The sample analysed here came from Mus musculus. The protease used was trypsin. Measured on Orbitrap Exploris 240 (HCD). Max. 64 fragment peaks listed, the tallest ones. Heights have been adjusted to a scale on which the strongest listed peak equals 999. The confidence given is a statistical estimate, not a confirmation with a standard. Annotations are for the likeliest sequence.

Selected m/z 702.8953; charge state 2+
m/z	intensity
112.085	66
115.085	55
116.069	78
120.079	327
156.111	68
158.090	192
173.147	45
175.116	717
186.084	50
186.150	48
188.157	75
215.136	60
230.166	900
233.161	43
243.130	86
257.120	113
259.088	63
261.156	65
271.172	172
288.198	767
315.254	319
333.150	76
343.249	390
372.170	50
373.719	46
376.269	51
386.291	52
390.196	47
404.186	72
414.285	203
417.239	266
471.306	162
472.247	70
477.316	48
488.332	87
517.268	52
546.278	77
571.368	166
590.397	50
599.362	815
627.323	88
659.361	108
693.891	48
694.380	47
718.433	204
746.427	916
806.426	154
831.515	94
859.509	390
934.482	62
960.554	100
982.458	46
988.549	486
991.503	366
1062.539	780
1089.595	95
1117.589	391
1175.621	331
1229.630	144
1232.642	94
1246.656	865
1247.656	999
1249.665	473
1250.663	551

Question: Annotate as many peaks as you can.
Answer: 175.116 (y1 +R), 288.198 (y2 +L), 417.239 (y3 +E), 546.278 (y4 +E), 659.361 (y5 +L), 806.426 (y6 +F), 934.482 (y7 +Q), 991.503 (y8 +G), 1062.539 (y9 +A), 343.249 (b1 +[TMT6plex]-L), 414.285 (b2 +A), 471.306 (b3 +G), 599.362 (b4 +Q), 746.427 (b5 +F), 859.509 (b6 +L), 988.549 (b7 +E), 1117.589 (b8 +E), 158.090 (y1-NH3), 271.172 (y2-NH3), 315.254 (a1), 386.291 (a2), 571.368 (a4), 718.433 (a5), 831.515 (a6), 960.554 (a7), 1089.595 (a8), 693.891 (prec-H2O++), 694.380 (prec-NH3++), 186.084 (int GQ), 215.136 (int LE-CO), 233.161 (int FL-CO), 243.130 (int LE), 257.120 (int AGQ), 259.088 (int EE), 261.156 (int FL), 333.150 (int GQF), 372.170 (int LEE), 390.196 (int FLE), 404.186 (int AGQF), 112.085 (R-NH3 immonium), 120.079 (F immonium), 230.166 (cleaved tag)

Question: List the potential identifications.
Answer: [TMT6plex]-LAGQFLEELR (confidence 99%)